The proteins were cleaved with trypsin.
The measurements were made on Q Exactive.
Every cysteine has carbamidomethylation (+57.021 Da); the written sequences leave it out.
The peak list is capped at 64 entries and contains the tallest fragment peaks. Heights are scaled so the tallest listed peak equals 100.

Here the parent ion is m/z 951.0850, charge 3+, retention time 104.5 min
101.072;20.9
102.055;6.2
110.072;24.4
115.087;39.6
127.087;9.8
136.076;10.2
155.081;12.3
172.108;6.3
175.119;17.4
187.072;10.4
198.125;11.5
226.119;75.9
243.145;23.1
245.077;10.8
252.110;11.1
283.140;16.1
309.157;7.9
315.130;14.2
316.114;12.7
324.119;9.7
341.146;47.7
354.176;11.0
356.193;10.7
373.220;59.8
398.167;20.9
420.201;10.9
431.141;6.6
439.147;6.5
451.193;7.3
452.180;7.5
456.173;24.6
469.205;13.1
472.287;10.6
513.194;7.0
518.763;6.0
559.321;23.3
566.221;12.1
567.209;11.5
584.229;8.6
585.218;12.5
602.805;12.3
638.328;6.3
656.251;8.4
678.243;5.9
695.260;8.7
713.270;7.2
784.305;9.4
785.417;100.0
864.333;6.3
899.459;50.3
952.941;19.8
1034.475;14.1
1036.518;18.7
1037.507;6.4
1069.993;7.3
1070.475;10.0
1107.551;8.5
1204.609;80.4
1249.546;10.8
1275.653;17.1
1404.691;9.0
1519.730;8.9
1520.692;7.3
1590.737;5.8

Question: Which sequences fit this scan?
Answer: AGPQDDEAYGEQADEAPAHNPESVPTR
How sure: 99%
Could also be: none in contention

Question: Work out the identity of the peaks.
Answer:
- a2, 101.072
- immonium E, 102.055
- immonium H, 110.072
- internal GP-CO, 127.087
- immonium Y, 136.076
- internal GP, 155.081
- y1, 175.119
- internal GE, 187.072
- a3, 198.125
- b3, 226.119
- internal DE, 245.077
- internal HN, 252.110
- internal GPQ, 283.140
- internal GEQ, 315.130
- internal DEA, 316.114
- internal PQD, 341.146
- b4, 354.176
- y3-NH3, 356.193
- y3, 373.220
- internal GPQD, 398.167
- internal PAHN, 420.201
- internal DDEA, 431.141
- b5-H2O, 451.193
- b5-NH3, 452.180
- internal PQDD, 456.173
- b5, 469.205
- y4, 472.287
- y9^2+, 518.763
- y5, 559.321
- b6-H2O, 566.221
- b6-NH3, 567.209
- b6, 584.229
- internal PQDDE, 585.218
- y11^2+, 602.805
- y12^2+, 638.328
- internal PQDDEA, 656.251
- b7-H2O, 695.260
- b7, 713.270
- b8, 784.305
- y7, 785.417
- y8, 899.459
- y18^2+, 952.941
- y19^2+, 1034.475
- y9, 1036.518
- y20^2+, 1069.993
- y10, 1107.551
- y11, 1204.609
- y23^2+, 1249.546
- y12, 1275.653
- y13, 1404.691
- y14, 1519.730

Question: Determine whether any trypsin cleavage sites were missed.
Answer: No site was missed.

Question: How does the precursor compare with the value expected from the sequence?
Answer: Expected m/z 951.0849; deviation +0.1 ppm.

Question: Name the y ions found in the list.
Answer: y1, y3, y4, y5, y7, y8, y9, y10, y11, y12, y13, y14, y18, y19, y20 and y23.

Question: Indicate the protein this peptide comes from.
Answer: Probable septum site-determining protein MinC (minC, Q7WGA5), residues 137 to 163.